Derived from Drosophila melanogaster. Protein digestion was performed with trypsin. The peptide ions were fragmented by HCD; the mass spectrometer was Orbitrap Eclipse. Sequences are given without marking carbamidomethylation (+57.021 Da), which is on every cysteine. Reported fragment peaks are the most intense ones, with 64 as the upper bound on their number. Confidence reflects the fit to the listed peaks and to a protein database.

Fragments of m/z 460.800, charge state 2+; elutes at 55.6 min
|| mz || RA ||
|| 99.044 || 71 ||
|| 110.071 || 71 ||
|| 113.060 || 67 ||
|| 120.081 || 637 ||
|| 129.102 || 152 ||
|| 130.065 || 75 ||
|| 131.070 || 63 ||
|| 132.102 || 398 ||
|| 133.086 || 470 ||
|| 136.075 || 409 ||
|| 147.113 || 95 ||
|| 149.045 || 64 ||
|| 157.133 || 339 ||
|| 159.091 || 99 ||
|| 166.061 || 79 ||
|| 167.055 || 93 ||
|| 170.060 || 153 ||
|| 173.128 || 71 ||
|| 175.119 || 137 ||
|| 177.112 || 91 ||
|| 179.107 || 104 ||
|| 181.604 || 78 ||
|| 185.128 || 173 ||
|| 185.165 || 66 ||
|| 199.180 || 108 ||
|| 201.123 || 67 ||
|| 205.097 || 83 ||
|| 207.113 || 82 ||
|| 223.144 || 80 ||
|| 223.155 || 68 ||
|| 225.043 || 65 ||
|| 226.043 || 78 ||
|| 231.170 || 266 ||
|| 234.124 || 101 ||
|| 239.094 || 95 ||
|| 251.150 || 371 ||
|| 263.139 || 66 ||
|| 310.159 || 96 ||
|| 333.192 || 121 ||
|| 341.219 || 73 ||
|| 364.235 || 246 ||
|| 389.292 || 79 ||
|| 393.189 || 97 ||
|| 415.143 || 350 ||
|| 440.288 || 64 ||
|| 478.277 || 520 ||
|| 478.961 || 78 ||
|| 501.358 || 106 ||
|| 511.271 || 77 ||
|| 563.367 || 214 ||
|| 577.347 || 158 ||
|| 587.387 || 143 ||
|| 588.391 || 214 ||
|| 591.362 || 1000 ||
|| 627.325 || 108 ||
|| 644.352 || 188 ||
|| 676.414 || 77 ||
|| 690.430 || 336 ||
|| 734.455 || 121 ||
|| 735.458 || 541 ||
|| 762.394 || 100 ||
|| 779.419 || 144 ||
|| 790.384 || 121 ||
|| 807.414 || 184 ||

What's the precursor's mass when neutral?
In daltons, 919.585, from (m/z − 1.00728) × 2.

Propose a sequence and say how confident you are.
IHINIVVI (almost certain, 99%)

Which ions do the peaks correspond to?
imm(H) 110.071
y1 132.102
a2 223.155
y2 231.170
b2 251.150
internal INI 341.219
b3 364.235
internal INIV 440.288
b4 478.277
a5 563.367
b5 591.362
b6 690.430